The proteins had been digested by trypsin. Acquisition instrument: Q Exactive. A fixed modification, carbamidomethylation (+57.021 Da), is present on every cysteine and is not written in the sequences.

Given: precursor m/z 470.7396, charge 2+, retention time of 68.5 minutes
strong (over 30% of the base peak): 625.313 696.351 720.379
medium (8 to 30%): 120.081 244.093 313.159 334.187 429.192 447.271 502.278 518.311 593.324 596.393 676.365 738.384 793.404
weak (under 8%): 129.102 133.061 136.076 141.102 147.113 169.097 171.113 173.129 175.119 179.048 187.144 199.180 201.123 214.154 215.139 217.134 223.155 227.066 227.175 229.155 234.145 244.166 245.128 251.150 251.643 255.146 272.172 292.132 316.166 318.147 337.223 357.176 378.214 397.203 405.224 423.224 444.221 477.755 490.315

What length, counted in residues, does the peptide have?
Residues: 8.

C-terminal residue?
That is cysteine (C).

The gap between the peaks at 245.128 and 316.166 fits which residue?
Measured gap 71.038 versus residue mass 71.037: a match to alanine (A).

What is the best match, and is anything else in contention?
FPAPVHIC
Probability: 99%

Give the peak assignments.
y1 (179.05), y2 (292.13), y3 (429.19), y5 (625.31), y5++ (313.16), y6 (696.35), y7 (793.40), y7++ (397.20), b2 (245.13), b3 (316.17), a2 (217.13), internal PA-CO (141.10), internal PA (169.10), internal HI-CO (223.16), internal HI (251.15), internal PVH (334.19), internal APVH (405.22), internal PVHI (447.27), internal PAPVH (502.28), imm. F (120.08)

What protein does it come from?
Serum amyloid P-component (APCS, P02743), residues 107 to 114.